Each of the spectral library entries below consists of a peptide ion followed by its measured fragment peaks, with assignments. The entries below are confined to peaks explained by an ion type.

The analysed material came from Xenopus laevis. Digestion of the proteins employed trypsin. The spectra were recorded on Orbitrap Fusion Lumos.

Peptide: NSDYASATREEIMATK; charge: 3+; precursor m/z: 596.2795
104.053 7 Imm-M
129.102 23 y1-H2O
130.086 9 y1-NH3
136.076 42 Imm-Y
147.113 26 y1
174.087 53 a2
184.072 10 b2-H2O
185.056 12 b2-NH3
202.083 60 b2
230.150 8 y2-H2O
248.161 33 y2
299.099 9 b3-H2O
300.083 9 b3-NH3
317.110 17 b3
319.199 18 y3
450.239 11 y4
590.278 10 p-H2O(3+)
618.817 76 y11(2+)
645.332 8 y12-H2O(2+)
654.336 100 y12(2+)
735.868 80 y13(2+)
784.378 8 y14-H2O(2+)
793.382 85 y14(2+)
827.892 9 y15-H2O(2+)
836.897 37 y15(2+)
Estimated confidence: 0.99

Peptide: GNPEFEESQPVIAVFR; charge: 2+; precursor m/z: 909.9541
120.081 7 Imm-F
172.071 8 b2
175.119 12 y1
199.107 22 internal-PE-CO
227.102 70 internal-PE
241.129 6 a3
252.099 7 b3-NH3
269.124 9 b3
277.117 7 internal-EF
322.187 15 y2
370.174 7 a4
374.172 22 internal-PEF
381.141 17 b4-NH3
398.166 7 b4
406.160 8 internal-EFE
421.256 13 y3
492.293 27 y4
503.213 22 internal-PEFE
528.209 11 b5-NH3
605.380 11 y5
632.259 11 internal-PEFEE
801.497 100 y7
803.323 5 b7
824.423 13 y14(2+)
929.555 23 y8
1016.587 43 y9
1145.629 44 y10
1274.670 50 y11
1421.737 40 y12
Estimated confidence: 0.99

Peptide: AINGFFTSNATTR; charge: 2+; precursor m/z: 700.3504
120.080 40 Imm-F
157.133 67 a2
175.118 54 y1
185.128 33 b2
649.326 31 y6
691.344 37 p-H2O(2+)
750.374 60 y7
897.438 100 y8
1101.532 26 y10
1215.564 43 y11
Estimated confidence: 0.99

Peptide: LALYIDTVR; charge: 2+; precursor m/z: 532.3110
136.075 34 Imm-Y
157.133 62 a2
175.119 19 y1
185.128 85 b2
201.123 7 internal-TV
249.159 30 internal-LY-CO
277.153 15 internal-LY
298.212 24 b3
348.193 6 internal-ALY
375.236 12 y3
490.260 28 y4
603.345 73 y5
766.409 100 y6
879.493 70 y7
950.525 30 y8
Estimated confidence: 0.99